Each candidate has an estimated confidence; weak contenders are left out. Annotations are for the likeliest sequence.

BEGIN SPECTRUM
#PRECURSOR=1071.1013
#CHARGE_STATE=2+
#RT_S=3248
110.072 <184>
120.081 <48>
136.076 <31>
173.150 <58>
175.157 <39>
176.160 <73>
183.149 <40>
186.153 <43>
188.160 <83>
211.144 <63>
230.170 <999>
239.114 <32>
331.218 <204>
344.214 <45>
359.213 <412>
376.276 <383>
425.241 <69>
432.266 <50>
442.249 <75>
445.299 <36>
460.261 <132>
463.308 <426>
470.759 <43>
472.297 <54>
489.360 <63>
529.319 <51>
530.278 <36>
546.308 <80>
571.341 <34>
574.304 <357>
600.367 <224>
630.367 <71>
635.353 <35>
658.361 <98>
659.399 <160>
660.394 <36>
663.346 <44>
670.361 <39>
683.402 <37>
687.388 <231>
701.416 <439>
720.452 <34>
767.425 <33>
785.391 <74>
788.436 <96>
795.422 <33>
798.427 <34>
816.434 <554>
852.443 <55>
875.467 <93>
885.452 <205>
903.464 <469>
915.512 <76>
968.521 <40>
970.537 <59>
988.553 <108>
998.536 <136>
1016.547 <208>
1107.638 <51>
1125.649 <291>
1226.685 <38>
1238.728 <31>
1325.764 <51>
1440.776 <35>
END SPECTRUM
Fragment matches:
376.276	y1 +K(tmt)
463.308	y2 +S
600.367	y3 +H
701.416	y4 +T
915.512	y6 +VD
1125.649	y8 +PL
1238.728	y9 +L
359.213	b1 +(tmt)-E
460.261	b2 +T
574.304	b3 +N
687.388	b4 +L
816.434	b5 +E
903.464	b6 +S
1016.547	b7 +L
1226.685	b9 +PL
1325.764	b10 +V
1440.776	b11 +D
445.299	y2-H2O
683.402	y4-H2O
1107.638	y8-H2O
442.249	b2-H2O
670.361	b4-NH3
798.427	b5-H2O
885.452	b6-H2O
998.536	b7-H2O
331.218	a1
432.266	a2
546.308	a3
788.436	a5
875.467	a6
988.553	a7
183.149	int LP-CO
211.144	int LP
239.114	int TH
425.241	int PLVD
663.346	int PLVDTH
110.072	imm H
230.170	intact tag
ID: (tmt)-ETNLESLPLVDTHSK(tmt) - almost certain
Calculated monoisotopic mass: 2140.1781 Da
Bonds covered: 13 of 14
Protein: Vimentin (Vim, P20152)
Residues: 425-439
Protein's organism: Mus musculus
Neutral mass: 2140.188 Da
Order taken from the database: P8-L9

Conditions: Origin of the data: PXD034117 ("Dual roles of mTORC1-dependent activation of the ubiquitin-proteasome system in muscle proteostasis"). The sample was prepared from Mus musculus. Recorded for this sample: material: skeletal muscle. Digested with trypsin. Mass spectrometer: Q Exactive HF.